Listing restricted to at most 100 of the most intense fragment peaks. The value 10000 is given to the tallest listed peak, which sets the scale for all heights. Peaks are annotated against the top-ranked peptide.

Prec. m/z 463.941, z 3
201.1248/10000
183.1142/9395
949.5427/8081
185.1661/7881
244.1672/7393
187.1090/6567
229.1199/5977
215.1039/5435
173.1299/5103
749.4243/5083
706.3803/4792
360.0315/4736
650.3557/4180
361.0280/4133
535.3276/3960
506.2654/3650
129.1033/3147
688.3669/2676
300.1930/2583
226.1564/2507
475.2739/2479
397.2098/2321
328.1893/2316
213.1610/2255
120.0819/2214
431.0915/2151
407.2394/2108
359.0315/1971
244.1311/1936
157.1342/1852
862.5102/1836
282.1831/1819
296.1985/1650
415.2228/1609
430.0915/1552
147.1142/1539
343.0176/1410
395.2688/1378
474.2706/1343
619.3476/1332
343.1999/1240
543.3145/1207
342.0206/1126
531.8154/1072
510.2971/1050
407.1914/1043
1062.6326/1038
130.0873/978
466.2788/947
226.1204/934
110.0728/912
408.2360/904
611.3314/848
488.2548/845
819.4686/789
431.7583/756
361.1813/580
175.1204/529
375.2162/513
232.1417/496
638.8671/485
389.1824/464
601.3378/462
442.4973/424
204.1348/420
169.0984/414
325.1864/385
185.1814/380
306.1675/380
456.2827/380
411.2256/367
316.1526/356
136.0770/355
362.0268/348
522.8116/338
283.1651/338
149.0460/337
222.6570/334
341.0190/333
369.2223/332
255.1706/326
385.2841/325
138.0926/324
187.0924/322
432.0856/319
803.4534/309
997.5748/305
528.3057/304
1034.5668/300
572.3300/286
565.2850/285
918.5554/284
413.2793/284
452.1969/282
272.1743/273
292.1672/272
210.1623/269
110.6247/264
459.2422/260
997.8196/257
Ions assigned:
y1-H2O: 129.1033
y1-NH3: 130.0873
imm(Y): 136.0770
y1: 147.1142
a2: 201.1248
y2-H2O: 226.1564
b2: 229.1199
y2: 244.1672
a3: 300.1930
b3: 328.1893
internal VDK: 343.1999
y6^2+: 375.2162
internal VISL: 413.2793
internal DVIS: 415.2228
y7^2+: 431.7583
internal LVDK: 456.2827
y8^2+: 475.2739
internal VDKY: 506.2654
b5-H2O: 510.2971
y9-H2O^2+: 522.8116
b5: 528.3057
y9^2+: 531.8154
y4: 535.3276
y11^2+: 638.8671
y5: 650.3557
y6: 749.4243
y7: 862.5102
y8: 949.5427
y9: 1062.6326
First choice: LDVISLVDKYPK
Estimated confidence: 99%
Mods: none
Chemical formula: C65H108N14O19
Share of listed intensity explained: 43%
Backbone bonds with an ion: 10 of 11
From protein: Ketohexokinase (KHK, P50053)
Protein positions: 14-25
Protein's organism: Homo sapiens
Precursor neutral mass: 1388.801 Da

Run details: The biological material was derived from Homo sapiens. The spectra were recorded with HCD fragmentation.